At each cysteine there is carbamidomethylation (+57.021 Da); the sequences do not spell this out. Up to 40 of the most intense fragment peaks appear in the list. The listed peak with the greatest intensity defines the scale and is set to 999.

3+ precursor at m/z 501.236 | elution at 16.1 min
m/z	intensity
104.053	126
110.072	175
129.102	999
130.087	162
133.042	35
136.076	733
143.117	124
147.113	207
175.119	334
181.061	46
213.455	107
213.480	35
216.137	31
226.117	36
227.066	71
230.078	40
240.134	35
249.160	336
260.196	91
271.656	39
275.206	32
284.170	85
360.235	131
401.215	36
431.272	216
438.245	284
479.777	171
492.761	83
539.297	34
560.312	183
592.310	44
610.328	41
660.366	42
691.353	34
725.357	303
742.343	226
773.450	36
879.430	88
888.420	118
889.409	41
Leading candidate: EDSYKSTMEAGKR
Probability correct: 99%
Also possible: nothing close
Elemental formula: C61H100N18O24S | Theoretical neutral mass: 1500.6879 Da | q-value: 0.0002 | Order taken from the database: E1-K5, S6-T7, G11-K12
Fragment annotation:
imm(M) 104.053
imm(Y) 136.076
y1 175.119
y4++ 216.137
b2-H2O 227.066
y5-H2O++ 271.656
y3 360.235
y4 431.272
y5 560.312
y6 691.353
y8 879.430

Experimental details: Sample organism: Dreissena polymorpha. Protease used: trypsin. Acquisition instrument: Q Exactive.